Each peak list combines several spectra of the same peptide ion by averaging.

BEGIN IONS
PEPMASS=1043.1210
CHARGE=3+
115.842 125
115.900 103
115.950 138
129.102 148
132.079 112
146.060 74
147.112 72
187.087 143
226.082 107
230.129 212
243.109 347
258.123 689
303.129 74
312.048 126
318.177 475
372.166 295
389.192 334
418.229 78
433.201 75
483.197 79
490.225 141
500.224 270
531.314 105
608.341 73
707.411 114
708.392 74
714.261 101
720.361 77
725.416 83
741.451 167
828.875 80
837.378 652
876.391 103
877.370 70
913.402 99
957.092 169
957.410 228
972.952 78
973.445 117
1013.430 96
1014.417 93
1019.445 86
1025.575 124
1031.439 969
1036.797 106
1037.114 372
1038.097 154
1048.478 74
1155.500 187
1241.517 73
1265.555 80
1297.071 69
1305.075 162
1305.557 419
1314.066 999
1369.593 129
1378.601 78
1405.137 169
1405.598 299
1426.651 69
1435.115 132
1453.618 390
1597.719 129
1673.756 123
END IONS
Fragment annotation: 129.102: y1-H2O | 147.112: y1 | 230.129: a2 | 243.109: internal NQ | 258.123: b2 | 318.177: y3 | 372.166: b3 | 433.201: y4 | 483.197: b4-NH3 | 490.225: y5 | 500.224: b4 | 828.875: y17-NH3++ | 837.378: y17++ | 877.370: y9 | 957.410: y28+++ | 972.952: y19++ | 973.445: y19++ M+1 | 1013.430: y11-H2O | 1014.417: y11-NH3 | 1019.445: y29+++ | 1031.439: y11 | 1037.114: parent-H2O+++ | 1305.557: y26-H2O++ | 1369.593: y27-H2O++ | 1378.601: y27++ | 1405.598: b27++ | 1673.756: y17
Proposed peptides:
1) AWNQPGNN(deam)GQDRDPWGSSKPGGNSEGN(deam)GNK, 70%
2) AWNQPGN(deam)NGQDRDPWGSSKPGGNSEGN(deam)GNK, 20%
Too few site-determining ions to place the modification firmly.
Protein: Modulator of FtsH protease HflK (hflK, P0ABC7)
Organism: Escherichia coli

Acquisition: The biological source of the sample is Escherichia coli. The spectra were recorded with HCD fragmentation.